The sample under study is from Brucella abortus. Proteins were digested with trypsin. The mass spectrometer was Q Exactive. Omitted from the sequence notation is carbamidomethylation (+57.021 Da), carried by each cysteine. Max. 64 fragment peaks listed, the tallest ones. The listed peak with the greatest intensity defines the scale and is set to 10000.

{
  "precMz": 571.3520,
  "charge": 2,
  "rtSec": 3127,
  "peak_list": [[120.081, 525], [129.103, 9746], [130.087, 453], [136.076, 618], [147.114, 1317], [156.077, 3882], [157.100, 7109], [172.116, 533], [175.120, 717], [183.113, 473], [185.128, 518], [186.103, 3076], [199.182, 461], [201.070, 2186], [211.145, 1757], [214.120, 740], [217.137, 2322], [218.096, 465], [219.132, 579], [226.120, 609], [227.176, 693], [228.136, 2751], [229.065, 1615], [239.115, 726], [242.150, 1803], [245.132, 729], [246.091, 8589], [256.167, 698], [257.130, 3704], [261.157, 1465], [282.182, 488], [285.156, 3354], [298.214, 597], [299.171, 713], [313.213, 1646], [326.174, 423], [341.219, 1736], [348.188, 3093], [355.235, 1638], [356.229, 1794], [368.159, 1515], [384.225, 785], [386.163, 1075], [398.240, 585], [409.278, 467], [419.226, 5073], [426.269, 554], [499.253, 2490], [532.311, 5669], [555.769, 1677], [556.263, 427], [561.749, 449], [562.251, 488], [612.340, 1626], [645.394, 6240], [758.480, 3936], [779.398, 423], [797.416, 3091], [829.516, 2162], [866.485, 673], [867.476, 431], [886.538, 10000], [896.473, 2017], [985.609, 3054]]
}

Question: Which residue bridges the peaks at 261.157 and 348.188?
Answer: The residue mass of serine (S) is 87.032, which matches the gap of 87.031.

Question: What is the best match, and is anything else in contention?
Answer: {"GVVGAIILASNK": "99%"}

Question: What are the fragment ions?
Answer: y(9) at 886.538, a(2) at 129.103, y(6) at 645.394, y(5) at 532.311, y(4) at 419.226, y(7) at 758.480, y(3) at 348.188, y(10) at 985.609, int VGA at 228.136, y(8) at 829.516, int GAI at 242.150, a(5) at 356.229, int VGAI at 341.219, int GAII at 355.235, y(2) at 261.157, y(1) at 147.114, b(5) at 384.225, b(3) at 256.167, int II at 227.176, int AII at 298.214, int AI at 185.128, int II-CO at 199.182, y(1)-NH3 at 130.087

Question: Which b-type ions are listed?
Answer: b3 and b5.

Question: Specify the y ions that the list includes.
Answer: y1, y2, y3, y4, y5, y6, y7, y8, y9 and y10.

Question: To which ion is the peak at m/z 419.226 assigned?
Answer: The ion observed at m/z 419.226 is y(4). It represents the last 4 residues (ASNK), charge 1+.